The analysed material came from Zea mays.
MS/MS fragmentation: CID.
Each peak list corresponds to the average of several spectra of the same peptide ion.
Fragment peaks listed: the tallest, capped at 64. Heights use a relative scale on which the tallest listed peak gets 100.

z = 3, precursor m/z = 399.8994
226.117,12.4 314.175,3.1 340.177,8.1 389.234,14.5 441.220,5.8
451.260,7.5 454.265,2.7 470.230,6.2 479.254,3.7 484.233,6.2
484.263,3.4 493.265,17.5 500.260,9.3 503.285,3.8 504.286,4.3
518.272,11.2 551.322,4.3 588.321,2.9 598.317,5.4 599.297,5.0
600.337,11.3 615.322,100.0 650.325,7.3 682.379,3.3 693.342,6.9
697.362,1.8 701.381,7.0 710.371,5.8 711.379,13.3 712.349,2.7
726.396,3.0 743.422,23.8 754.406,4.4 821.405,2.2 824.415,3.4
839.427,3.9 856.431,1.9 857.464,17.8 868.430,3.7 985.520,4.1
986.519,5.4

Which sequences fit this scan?
LVGANKPELEK (prob. 99%)

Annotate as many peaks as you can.
314.175: internal ANK | 340.177: internal PEL | 389.234: y3 | 484.263: y9-18^2+ | 493.265: y9^2+ | 500.260: y4-18 | 518.272: y4 | 615.322: y5 | 726.396: y6-17 | 743.422: y6 | 857.464: y7 | 985.520: y9

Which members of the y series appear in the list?
y3, y4, y5, y6, y7 and y9.

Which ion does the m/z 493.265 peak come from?
m/z 493.265 is y9^2+: the last 9 residues (GANKPELEK), charge 2+.

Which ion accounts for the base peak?
m/z 615.322 is assigned as y5, that is, the last 5 residues (PELEK), charge 1+.